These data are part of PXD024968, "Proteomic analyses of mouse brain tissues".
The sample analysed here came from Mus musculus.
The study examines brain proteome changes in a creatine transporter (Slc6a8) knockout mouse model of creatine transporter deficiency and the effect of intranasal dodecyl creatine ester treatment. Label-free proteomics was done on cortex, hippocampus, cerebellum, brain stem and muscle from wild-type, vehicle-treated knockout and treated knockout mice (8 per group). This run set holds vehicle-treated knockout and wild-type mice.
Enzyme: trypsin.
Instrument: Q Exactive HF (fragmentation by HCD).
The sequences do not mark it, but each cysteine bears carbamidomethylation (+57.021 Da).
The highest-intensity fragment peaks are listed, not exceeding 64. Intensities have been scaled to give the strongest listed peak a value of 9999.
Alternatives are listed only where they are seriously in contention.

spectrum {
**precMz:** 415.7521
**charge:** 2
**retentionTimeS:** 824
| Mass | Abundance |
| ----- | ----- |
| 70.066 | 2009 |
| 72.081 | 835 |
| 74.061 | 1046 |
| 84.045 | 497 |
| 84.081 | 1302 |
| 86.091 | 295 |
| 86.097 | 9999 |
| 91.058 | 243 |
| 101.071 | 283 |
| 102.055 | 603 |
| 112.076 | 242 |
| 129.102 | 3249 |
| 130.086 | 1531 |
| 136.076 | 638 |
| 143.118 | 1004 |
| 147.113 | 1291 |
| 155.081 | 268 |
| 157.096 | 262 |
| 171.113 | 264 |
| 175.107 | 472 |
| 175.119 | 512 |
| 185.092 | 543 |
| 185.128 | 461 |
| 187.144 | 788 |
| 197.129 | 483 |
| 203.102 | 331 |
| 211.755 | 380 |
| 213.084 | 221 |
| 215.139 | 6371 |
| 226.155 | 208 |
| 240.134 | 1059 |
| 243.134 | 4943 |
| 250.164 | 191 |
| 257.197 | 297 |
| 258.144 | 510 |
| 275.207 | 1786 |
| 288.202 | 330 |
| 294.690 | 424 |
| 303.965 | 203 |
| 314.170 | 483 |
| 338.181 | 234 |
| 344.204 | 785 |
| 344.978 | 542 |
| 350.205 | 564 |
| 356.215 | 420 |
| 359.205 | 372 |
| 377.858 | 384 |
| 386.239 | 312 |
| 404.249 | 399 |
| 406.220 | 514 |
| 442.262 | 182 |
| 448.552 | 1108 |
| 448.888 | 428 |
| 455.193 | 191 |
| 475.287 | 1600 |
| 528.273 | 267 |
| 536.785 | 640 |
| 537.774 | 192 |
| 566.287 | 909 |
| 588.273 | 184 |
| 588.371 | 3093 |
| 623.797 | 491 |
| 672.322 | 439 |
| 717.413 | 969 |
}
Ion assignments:
m/z 147.11: y(1) +K
m/z 275.21: y(2) +K
m/z 404.25: y(3) +E
m/z 475.29: y(4) +A
m/z 588.37: y(5) +L
m/z 294.69: y(5)^2+
m/z 717.41: y(6) +E
m/z 243.13: b(2) +LE
m/z 356.22: b(3) +L
m/z 129.10: y(1)-H2O
m/z 130.09: y(1)-NH3
m/z 257.20: y(2)-H2O
m/z 386.24: y(3)-H2O
m/z 350.21: y(6)-H2O^2+
m/z 215.14: a(2)
m/z 185.13: LA internal
m/z 240.13: EK-H2O internal
m/z 258.14: EK internal
m/z 314.17: ELA internal
m/z 442.26: LAEK internal
m/z 84.05: immonium E-H2O
m/z 84.08: immonium K-NH3
m/z 86.10: immonium L/I
m/z 102.06: immonium E
Interpretation: LELAEKK - 50%; or LEIAEKK - 50%
Leucine and isoleucine cannot be told apart here.
Measured neutral mass: 829.490 Da